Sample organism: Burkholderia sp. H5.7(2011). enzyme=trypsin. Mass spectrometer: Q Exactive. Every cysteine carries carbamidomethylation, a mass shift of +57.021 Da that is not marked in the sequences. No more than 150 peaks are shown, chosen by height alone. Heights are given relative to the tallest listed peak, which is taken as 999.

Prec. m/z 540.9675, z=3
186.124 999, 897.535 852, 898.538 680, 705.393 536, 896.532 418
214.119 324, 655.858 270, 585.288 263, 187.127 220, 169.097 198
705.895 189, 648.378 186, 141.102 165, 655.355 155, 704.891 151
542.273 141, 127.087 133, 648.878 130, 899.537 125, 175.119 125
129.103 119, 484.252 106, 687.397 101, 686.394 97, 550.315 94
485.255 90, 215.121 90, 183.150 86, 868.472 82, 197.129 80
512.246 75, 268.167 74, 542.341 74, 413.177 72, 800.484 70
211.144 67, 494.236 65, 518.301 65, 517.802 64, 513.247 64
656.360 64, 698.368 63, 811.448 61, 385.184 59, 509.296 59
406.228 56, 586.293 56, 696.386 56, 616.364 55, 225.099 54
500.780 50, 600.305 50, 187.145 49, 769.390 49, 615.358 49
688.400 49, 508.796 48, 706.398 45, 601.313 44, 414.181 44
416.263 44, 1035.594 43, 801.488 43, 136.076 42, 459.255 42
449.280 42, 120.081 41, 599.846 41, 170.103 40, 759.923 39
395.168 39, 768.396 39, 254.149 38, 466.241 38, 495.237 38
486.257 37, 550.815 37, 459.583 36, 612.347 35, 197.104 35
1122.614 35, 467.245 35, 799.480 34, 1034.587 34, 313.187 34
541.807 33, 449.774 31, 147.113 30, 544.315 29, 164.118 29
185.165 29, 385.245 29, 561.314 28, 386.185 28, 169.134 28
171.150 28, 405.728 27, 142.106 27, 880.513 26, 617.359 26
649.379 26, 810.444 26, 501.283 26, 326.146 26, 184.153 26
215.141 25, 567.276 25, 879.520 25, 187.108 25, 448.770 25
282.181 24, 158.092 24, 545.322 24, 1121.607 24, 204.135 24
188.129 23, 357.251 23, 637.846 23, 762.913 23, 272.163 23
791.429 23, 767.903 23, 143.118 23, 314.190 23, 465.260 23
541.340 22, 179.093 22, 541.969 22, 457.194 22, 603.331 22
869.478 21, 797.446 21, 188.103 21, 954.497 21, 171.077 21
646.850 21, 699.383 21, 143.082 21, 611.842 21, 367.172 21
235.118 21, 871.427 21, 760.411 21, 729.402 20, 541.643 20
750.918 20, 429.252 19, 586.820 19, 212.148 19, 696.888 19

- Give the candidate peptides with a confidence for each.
    NVVSTSHPLAAQAGLR, near certain, 99%

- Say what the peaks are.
  158.092 [y1-17], 175.119 [y1], 186.124 [a2], 187.127 [a2 M+1], 188.129 [a2 M+2], 214.119 [b2], 215.121 [b2 M+1], 282.181 [internal-PLA], 313.187 [b3], 326.146 [internal-TSH], 413.177 [internal-STSH], 414.181 [internal-STSH M+1], 416.263 [y4], 448.770 [y9^2], 615.358 [y6], 686.394 [y7], 799.480 [y8], 896.532 [y9]

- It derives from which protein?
  Gamma-glutamyltransferase family protein (E3D37_20120, A0AAX2RQ06, Burkholderia cepacia), residues 21 to 36 (not unique: other genes encoding it, 21).

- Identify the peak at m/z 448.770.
  The identity of the m/z 448.770 peak is y9^2: the last 9 residues (PLAAQAGLR), charge 2+.

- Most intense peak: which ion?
  The ion a2 accounts for m/z 186.124: the first 2 residues (NV), charge 1+, minus CO.